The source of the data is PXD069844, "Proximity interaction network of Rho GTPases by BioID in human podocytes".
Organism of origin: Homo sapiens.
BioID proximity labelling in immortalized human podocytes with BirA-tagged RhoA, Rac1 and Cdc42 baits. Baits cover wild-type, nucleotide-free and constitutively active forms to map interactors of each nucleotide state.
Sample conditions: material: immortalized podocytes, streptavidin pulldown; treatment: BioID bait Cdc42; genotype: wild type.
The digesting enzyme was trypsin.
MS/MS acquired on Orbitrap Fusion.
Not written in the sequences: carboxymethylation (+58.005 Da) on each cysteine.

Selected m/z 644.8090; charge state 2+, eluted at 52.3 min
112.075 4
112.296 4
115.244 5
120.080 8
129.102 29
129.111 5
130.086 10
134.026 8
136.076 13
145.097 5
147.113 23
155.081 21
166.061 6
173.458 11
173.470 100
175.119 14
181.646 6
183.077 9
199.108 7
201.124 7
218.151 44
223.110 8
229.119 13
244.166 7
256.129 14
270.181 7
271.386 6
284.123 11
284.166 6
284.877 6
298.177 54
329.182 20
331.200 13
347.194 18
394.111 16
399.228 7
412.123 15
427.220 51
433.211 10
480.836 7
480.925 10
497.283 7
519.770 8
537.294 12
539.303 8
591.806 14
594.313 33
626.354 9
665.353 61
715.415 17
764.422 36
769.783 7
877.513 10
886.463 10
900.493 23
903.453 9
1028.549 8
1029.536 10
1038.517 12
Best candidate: YSCLVAGPHQR - 99%
Monoisotopic mass: 1287.6030 Da
Intensity explained: 25%
Bonds covered: 7 of 10
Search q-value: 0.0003
Source protein: DNA-directed RNA polymerase I subunit RPA43 (POLR1F, Q3B726)
Location: 45-55
Measured neutral mass: 1287.603 Da
Residues the ladder does not order: Y1-S2, P8-Q10
Peak annotations: 175.12 y1; 537.29 y4; 594.31 y5; 665.35 y6; 764.42 y7; 877.51 y8; 1038.52 y9; 519.77 y9 2+; 412.12 b3; 394.11 b3-H2O; 223.11 a2; 136.08 Imm-Y